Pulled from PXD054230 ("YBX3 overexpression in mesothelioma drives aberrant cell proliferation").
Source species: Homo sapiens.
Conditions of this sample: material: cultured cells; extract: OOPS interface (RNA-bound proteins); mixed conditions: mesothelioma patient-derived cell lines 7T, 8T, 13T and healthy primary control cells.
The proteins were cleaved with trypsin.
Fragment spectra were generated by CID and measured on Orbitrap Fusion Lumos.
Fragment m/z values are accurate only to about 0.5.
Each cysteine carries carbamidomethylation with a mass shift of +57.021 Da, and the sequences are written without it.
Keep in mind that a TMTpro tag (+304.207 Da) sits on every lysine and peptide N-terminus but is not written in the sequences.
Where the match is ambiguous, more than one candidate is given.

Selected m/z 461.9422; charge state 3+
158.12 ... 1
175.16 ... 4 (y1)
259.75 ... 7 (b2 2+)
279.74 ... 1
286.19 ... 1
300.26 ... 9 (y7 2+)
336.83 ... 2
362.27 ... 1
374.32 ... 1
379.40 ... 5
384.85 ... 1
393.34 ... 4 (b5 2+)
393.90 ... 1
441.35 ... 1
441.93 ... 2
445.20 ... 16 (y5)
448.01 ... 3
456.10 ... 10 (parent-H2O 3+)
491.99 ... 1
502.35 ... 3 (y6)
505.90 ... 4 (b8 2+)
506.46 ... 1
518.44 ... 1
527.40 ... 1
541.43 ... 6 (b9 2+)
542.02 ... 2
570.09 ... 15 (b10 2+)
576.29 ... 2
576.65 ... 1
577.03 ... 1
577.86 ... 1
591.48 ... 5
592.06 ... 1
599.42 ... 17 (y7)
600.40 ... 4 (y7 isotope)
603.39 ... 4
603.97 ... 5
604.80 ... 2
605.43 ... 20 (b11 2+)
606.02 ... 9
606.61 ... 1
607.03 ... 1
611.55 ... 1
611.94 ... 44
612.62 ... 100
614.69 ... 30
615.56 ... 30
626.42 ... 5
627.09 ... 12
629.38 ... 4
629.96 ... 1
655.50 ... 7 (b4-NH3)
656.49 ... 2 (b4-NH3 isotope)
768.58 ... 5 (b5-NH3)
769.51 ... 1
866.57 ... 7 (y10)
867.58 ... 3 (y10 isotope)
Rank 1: GRPGLPGAAGAR
Estimated confidence: 99%
Next best: -
PTMs: only the fixed ones
Formula: C53[13C]7H103N19[15N]2O16
Mass error: -1.4 ppm
Intensity explained: 33%
Protein match: Collagen alpha-1(III) chain (COL3A1, P02461)
Location: 309-320
Protein's organism: Homo sapiens
Order not fixed by the main ion series: G1-R2, P3-L5